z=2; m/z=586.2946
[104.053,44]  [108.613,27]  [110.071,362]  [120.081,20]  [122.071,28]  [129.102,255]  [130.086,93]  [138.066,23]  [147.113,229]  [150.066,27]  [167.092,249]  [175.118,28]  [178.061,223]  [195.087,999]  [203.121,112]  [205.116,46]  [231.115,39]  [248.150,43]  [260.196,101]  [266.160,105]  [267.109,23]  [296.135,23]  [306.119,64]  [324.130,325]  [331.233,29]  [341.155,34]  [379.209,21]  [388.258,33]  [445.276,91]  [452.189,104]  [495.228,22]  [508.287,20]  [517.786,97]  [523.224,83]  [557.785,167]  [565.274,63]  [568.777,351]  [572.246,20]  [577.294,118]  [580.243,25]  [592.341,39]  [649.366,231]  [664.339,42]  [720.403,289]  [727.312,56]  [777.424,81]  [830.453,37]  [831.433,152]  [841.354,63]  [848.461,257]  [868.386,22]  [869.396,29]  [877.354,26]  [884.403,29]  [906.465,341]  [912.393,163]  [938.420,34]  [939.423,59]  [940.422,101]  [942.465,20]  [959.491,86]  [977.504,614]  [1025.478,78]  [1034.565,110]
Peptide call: GHEQAGFGGALK
Match probability: 99%
Modifications: none | Chemical formula: C51H78N16O16 | Intensity explained: 71% | Order not fixed by the main ion series: none
Annotated peaks: 110.071 imm(H), 120.081 imm(F), 129.102 y1-H2O, 130.086 y1-NH3, 147.113 y1, 167.092 a2, 195.087 b2, 260.196 y2, 267.109 int(HE), 296.135 a3, 306.119 b3-H2O, 324.130 b3, 331.233 y3, 388.258 y4, 445.276 y5, 452.189 b4, 495.228 a5, 523.224 b5, 557.785 y11^2, 577.294 prec-H2O^2, 580.243 b6, 592.341 y6, 649.366 y7, 720.403 y8, 727.312 b7, 831.433 y9-NH3, 841.354 b9, 848.461 y9, 884.403 a10, 912.393 b10, 959.491 y10-H2O, 977.504 y10, 1025.478 b11
Likely co-fragmented peptide: HKELVGEGFR, 2+, precursor 586.31. Ions: 175.118 y1, 266.160 b2, 379.209 y3, 508.287 b4, 565.274 y5, 664.339 y6, 777.424 y7, 906.465 y8, 1034.565 y9

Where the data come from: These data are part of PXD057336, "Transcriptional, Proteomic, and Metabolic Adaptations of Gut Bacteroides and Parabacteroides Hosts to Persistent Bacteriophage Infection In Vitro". The study asks how gut Bacteroides and Parabacteroides hosts adapt to persistent phage infection (crAss-like and other phages), allowing phage and host to coexist. Four phage-host pairs were serially co-cultured with phage, or without phage as controls, for 5 days in FAB medium, with 4 biological replicates each. Cell pellets and culture supernatants were collected at mid-log phase on day 5 for proteomics. Protein cleavage by trypsin. Fragmentation by HCD; spectra measured on Orbitrap Exploris 480.